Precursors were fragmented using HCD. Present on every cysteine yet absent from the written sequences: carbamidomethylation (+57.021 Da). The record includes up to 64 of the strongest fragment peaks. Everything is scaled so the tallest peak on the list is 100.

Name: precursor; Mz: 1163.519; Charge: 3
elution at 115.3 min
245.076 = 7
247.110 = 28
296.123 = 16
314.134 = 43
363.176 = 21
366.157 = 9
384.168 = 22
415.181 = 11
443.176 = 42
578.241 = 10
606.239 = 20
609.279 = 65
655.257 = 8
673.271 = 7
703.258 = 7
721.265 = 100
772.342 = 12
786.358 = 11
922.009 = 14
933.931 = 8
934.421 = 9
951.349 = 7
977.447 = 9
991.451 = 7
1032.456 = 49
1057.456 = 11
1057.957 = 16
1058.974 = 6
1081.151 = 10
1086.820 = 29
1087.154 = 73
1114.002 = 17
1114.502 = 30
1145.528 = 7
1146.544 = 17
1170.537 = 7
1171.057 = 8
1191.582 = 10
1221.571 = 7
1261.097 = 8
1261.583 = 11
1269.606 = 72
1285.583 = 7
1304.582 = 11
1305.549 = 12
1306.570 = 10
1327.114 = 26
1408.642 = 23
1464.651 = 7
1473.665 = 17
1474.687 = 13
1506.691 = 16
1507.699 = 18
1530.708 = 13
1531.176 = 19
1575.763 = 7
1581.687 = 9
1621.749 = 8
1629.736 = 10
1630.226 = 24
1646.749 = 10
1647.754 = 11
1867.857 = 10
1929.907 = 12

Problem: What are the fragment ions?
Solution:
247.110 y2
296.123 internal PTD-H2O
314.134 internal PTD
363.176 internal PQH
366.157 y3-H2O
384.168 y3
443.176 internal EPTD
606.239 internal PTDEY
609.279 y5
655.257 b6-H2O
673.271 b6
721.265 internal PTDEYD
772.342 y6
786.358 internal PYYPQH
933.931 y17 2+
951.349 b8
977.447 y18 2+
1032.456 y8
1057.456 y19 2+
1057.957 y19 2+ iso1
1086.820 y29 3+
1087.154 y29 3+ iso1
1114.002 y20 2+
1114.502 y20 2+ iso1
1170.537 y21 2+
1261.097 y23-NH3 2+
1269.606 y23 2+
1304.582 y11
1327.114 y24 2+
1408.642 y25 2+
1464.651 y26-NH3 2+
1474.687 y13
1530.708 y27 2+
1621.749 b29 2+
1629.736 y29 2+
1630.226 y29 2+ iso1

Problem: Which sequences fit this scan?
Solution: TEPTDEYDPTLICSPTHGGLGSQPYYPQHPM 99%